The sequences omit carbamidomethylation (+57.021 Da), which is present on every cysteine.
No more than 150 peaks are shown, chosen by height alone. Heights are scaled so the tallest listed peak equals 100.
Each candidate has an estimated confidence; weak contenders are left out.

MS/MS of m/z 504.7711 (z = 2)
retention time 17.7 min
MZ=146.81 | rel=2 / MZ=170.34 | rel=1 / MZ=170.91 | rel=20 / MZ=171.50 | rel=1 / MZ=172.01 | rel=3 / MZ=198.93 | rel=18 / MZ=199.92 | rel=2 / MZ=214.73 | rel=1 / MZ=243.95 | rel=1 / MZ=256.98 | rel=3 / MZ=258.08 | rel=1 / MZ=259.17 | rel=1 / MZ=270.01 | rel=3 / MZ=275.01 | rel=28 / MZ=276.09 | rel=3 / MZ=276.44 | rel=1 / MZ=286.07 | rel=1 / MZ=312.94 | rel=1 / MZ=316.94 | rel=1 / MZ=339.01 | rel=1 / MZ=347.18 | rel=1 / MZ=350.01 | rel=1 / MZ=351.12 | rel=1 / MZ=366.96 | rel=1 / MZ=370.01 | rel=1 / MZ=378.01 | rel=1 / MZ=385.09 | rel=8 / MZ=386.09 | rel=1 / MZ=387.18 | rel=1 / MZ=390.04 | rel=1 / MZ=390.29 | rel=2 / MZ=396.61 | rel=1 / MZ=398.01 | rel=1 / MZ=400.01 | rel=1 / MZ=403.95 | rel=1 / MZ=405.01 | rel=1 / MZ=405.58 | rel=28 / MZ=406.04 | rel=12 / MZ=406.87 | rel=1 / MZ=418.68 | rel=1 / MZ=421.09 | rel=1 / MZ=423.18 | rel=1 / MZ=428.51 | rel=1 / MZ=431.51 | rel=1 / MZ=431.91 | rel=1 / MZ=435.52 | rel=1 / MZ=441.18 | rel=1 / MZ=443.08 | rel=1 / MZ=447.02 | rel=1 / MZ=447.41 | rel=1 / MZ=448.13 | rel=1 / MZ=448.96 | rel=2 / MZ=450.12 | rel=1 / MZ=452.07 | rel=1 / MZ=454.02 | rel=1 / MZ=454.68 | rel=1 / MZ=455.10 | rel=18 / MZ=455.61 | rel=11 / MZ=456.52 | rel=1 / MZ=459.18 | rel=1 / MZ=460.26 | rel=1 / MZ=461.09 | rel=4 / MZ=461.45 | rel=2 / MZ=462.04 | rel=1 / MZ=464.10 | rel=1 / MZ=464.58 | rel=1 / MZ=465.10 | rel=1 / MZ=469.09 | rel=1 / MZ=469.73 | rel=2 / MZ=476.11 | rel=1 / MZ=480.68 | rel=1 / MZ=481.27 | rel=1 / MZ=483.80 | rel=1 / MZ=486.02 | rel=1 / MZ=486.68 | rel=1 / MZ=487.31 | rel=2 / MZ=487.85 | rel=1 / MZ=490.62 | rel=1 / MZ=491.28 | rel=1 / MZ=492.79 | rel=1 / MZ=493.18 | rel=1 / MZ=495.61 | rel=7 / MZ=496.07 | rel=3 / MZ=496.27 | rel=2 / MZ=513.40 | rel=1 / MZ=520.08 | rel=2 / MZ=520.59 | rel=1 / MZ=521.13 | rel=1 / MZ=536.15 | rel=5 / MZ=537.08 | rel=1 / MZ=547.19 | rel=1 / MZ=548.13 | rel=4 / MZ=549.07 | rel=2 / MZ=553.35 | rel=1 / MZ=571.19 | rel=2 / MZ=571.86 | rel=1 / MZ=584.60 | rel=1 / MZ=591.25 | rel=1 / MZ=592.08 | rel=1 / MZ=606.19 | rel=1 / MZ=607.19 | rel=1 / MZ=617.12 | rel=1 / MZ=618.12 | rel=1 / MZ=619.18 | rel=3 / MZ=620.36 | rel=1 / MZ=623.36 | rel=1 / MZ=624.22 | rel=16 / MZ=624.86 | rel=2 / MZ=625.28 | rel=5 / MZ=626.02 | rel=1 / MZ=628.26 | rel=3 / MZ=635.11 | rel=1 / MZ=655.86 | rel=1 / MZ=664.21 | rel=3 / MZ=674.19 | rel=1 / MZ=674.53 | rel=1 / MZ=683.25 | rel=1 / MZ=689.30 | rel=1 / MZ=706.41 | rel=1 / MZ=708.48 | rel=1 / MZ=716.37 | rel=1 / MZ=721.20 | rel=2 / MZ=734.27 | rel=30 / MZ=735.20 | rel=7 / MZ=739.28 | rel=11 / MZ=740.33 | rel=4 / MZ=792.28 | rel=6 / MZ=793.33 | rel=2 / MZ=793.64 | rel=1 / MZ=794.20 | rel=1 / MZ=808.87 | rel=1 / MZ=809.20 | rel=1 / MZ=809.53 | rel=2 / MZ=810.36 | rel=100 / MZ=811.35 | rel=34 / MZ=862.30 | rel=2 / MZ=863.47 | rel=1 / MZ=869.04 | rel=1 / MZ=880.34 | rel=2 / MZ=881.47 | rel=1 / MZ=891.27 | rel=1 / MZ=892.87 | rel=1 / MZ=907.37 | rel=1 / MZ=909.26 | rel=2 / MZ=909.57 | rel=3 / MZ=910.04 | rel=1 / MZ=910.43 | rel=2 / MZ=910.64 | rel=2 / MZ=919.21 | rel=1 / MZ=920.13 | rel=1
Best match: VVADYADKK
ID confidence: 99%
PTMs: none
Calculated mass: 1007.5288 Da
Mass error: -1.1 ppm
Explained intensity: 70%
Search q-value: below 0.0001
Neutral mass: 1007.528 Da
Order not shown by the fragments: none
What each peak is: a2 170.91 | b2 198.93 | y2-H2O 256.98 | b3 270.01 | y2 275.01 | b4 385.09 | b4 isotope 386.09 | y7++ 405.58 | y8++ 455.10 | y4 461.09 | precursor-H2O++ 495.61 | a5 520.08 | b5 548.13 | b5 isotope 549.07 | b6 619.18 | b6 isotope 620.36 | y5 624.22 | b7 734.27 | b7 isotope 735.20 | y6 739.28 | y6 isotope 740.33 | y7-H2O 792.28 | y7-H2O isotope 793.33 | y7 810.36 | y7 isotope 811.35 | b8 862.30 | b8 isotope 863.47 | y8 909.26

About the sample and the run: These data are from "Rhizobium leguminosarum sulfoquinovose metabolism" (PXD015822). Source organism: Rhizobium cf. leguminosarum. Recorded for this sample: material: whole cell lysate; treatment: sulfoquinovose. Cleavage enzyme: trypsin. MS2 spectra: CID, acquired on LTQ Orbitrap Elite. The fragment scans are low resolution (about ±0.5 m/z).